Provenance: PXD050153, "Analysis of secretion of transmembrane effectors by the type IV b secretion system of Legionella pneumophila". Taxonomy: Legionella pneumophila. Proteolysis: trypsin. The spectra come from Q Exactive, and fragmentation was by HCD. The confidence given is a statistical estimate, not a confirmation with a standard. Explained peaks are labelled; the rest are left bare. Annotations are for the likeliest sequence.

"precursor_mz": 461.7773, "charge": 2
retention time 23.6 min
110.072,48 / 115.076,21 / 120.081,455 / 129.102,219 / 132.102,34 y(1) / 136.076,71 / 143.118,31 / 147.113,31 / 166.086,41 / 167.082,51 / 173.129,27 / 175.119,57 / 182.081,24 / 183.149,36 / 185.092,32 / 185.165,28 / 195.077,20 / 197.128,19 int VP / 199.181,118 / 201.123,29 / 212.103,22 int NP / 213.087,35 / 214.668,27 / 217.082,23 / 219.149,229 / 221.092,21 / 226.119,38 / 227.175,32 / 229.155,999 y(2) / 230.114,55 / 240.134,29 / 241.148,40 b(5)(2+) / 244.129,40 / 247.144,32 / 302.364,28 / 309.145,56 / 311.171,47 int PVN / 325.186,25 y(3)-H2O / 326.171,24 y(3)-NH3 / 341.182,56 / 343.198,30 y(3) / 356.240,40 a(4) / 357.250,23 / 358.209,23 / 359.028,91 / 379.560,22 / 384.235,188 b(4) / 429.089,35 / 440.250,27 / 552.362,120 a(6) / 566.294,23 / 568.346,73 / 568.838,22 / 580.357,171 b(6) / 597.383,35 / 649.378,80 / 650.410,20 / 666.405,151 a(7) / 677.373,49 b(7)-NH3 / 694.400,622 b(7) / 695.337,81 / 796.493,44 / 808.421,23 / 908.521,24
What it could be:
- RAGVPVNPL: 99%
Modified residues: none
Chemical formula: C41H71N13O11
Error: +0.5 ppm
Matched intensity: 49%
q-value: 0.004
Neutral mass: 921.540 Da
Specificity: one end was not made by the enzyme
Order not shown by the fragments: R1-V4